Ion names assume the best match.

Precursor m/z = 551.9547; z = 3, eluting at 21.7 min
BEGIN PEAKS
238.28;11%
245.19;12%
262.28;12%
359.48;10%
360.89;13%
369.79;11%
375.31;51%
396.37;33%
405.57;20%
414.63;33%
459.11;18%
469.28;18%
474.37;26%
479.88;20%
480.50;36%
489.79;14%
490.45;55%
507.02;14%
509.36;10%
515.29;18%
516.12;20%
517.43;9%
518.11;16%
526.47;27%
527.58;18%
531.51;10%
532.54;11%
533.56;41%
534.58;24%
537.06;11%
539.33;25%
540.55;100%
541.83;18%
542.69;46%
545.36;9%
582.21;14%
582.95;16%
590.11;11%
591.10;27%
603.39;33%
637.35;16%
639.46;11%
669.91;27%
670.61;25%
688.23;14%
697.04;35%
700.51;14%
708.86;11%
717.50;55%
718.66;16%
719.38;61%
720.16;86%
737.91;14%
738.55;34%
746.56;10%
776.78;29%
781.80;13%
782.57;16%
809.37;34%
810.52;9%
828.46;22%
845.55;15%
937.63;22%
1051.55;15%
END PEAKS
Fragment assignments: 238.28 [y2], 262.28 [b2], 359.48 [y6++ or b3], 369.79 [b6++], 375.31 [y3], 396.37 [b7-H2O++], 405.57 [b7++], 469.28 [b8++], 474.37 [b4], 490.45 [y4], 509.36 [y9++], 517.43 [b9-H2O++], 526.47 [b9++], 582.95 [b10++], 591.10 [y10++], 603.39 [y5], 637.35 [b5], 697.04 [y12++], 708.86 [b12++], 717.50 [y6], 718.66 [y6 13C], 738.55 [b6], 828.46 [y7-NH3], 845.55 [y7], 937.63 [b8], 1051.55 [b9]
Sequences that fit: {"VR[Label:13C(6)]PDYTAQNLDHGR[Label:13C(6)]": "99%"}
Modified residues: a heavy SILAC label on R2 and a heavy SILAC label on R14; Matched intensity: 40%; Organism: Mus musculus; Measured neutral mass: 1652.842 Da

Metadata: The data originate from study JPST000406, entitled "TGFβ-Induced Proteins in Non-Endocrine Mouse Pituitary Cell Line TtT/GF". Sample origin: Mus musculus. Sample details: strain: TtT/GF; material: cultured cells; silac mix: vehicle (light) and SB431542 TGFβ receptor I inhibitor (heavy); fraction: fraction 21. The peptides result from digestion with trypsin. Instrument of acquisition: LTQ Orbitrap. Low-resolution MS/MS; allow 0.5 m/z on fragment masses.